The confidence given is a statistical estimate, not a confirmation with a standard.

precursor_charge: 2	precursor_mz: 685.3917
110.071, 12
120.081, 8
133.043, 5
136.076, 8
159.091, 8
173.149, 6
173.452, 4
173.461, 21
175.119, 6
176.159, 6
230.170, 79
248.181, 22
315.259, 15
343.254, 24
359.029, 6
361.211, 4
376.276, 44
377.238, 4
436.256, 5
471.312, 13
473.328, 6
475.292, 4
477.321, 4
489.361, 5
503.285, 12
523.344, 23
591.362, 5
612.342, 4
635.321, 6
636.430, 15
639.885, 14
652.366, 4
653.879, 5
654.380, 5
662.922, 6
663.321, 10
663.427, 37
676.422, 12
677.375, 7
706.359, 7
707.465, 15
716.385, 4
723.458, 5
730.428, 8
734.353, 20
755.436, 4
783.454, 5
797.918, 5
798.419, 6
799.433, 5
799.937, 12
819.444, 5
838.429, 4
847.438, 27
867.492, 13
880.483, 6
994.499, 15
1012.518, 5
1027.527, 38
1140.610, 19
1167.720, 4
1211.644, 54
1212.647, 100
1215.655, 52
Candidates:
* (+229.16)-LC(+57.02)C(+57.02)ALFK(+229.16): 99%
Mods: a TMT 6/10/11-plex tag on the N-terminus, carbamidomethylation on C2, carbamidomethylation on C3 and a TMT 6/10/11-plex tag on K7 | Chemical formula: C56[13C]8H106N12[15N]2O14S2 | Calculated monoisotopic mass: 1368.7663 Da | Mass error: +1.8 ppm | Intensity explained: 42% | Protein: Kinesin-like protein KIF13A (KIF13A, Q9H1H9) | Taxon: Homo sapiens
Peaks accounted for: 230.170: intact tag, 376.276: y1, 1027.527: y6, 847.438: b5, 343.254: b1, 523.344: y2, 734.353: b4, 315.259: a1, 636.430: y3, 994.499: b6, 707.465: y4, 867.492: y5, 503.285: b2, 663.321: b3, 120.081: F immonium, 706.359: a4, 635.321: a3, 819.444: a5, 133.043: C(cam) immonium, 475.292: a2

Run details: The sample was sourced from Homo sapiens. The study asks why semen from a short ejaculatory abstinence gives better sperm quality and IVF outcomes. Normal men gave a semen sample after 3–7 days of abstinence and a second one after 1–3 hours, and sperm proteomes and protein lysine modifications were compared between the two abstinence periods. Experimental condition: material: sperm from semen; clinical group: normal. Enzymatic digestion was performed using trypsin. MS instrument: Orbitrap Fusion | fragmentation: HCD.